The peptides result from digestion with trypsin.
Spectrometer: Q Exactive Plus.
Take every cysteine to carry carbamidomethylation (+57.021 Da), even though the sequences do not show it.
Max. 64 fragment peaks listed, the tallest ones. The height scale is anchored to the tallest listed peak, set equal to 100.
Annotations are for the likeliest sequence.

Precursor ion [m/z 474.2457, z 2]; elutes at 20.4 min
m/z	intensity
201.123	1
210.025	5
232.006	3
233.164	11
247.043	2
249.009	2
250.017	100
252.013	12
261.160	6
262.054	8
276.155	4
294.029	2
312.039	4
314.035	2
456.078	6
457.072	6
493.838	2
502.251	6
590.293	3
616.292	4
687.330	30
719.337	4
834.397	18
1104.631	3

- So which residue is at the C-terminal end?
  K = lysine.

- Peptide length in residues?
  Number of residues: 8.

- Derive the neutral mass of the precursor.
  The calculation (m/z − 1.00728) × 2 returns 946.477 Da.

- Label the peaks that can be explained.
  276.155 y2 +EK; 502.251 y4 +PE; 616.292 y5 +N; 687.330 y6 +A; 834.397 y7 +F; 261.160 b2 +IF; 233.164 a2

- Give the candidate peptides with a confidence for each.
  IFANPEEK
How sure: confident, 99%
Could also be: none

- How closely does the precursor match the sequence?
  Error in ppm: +0.9 (calculated m/z 474.2453).